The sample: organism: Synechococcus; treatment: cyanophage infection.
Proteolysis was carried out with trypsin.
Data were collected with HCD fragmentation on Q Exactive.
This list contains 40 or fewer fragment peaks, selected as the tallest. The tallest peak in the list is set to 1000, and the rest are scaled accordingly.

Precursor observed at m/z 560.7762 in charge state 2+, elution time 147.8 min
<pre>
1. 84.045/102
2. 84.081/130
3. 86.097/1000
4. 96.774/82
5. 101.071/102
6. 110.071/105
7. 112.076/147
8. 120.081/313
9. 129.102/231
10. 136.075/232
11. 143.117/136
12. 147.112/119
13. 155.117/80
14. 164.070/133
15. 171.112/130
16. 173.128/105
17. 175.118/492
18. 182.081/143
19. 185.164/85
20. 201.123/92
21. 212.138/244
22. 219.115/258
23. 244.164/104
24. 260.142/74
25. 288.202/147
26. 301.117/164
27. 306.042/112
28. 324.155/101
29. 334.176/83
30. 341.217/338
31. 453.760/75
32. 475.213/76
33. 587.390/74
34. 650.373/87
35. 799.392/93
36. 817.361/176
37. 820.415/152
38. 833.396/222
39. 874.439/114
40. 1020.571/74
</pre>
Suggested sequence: M(ox)VAEWFPPK, 0.99
Calculated monoisotopic mass: 1119.5423 Da | Error: -4.0 ppm | Share of listed intensity explained: 25% | Bonds covered: 4 of 8 | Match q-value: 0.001 | Observed mass: 1119.538 Da | Residues whose order the peaks leave open: M1-V2, A3-F6
Identified fragments: {"imm E-H2O": 84.05, "imm K-NH3": 84.08, "imm F": 120.08, "y1-H2O": 129.10, "y1": 147.11, "a2": 219.12, "y2": 244.16, "y3": 341.22, "y7": 874.44}